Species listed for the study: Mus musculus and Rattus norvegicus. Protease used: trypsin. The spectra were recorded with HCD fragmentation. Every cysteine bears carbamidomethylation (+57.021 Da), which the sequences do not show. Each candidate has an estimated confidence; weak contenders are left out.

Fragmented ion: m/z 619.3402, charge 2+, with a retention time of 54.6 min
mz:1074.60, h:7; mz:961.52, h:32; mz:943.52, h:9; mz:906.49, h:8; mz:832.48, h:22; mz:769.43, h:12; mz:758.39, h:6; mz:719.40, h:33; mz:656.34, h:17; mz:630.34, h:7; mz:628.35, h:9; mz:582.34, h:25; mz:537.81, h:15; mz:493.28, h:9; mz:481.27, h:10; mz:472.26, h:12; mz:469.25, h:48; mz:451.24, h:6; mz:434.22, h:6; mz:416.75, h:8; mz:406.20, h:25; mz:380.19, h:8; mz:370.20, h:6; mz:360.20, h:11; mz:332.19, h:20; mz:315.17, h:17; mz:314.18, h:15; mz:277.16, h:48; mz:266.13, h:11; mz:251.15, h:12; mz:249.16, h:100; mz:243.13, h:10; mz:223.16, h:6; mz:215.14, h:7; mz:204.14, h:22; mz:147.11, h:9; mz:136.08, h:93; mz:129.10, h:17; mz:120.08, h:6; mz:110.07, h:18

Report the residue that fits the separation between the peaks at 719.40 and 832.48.
The two peaks differ by 113.08; this matches leucine or isoleucine (L/I), residue mass 113.08.

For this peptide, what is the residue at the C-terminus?
Residue: lysine (K).

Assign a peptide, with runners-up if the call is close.
#1 YLELHIHQGK (99%)

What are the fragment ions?
imm H: 110.07
y1-H2O: 129.10
imm Y: 136.08
y1: 147.11
y2: 204.14
int LE-CO: 215.14
int LH-CO: 223.16
int LE: 243.13
a2: 249.16
int LH: 251.15
int HQ: 266.13
b2: 277.16
y3-H2O: 314.18
y3-NH3: 315.17
y3: 332.19
y6 2+: 360.20
int ELH: 380.19
b3: 406.20
y7 2+: 416.75
y4-H2O: 451.24
y4: 469.25
y8-H2O 2+: 472.26
y8 2+: 481.27
int LELH: 493.28
y9 2+: 537.81
y5: 582.34
a5: 628.35
b5: 656.34
y6: 719.40
b6: 769.43
y7: 832.48
b7: 906.49
y8-H2O: 943.52
y8: 961.52
y9: 1074.60

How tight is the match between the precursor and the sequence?
Expected m/z 619.3380; deviation +3.5 ppm.

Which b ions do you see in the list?
b2, b3, b5, b6 and b7.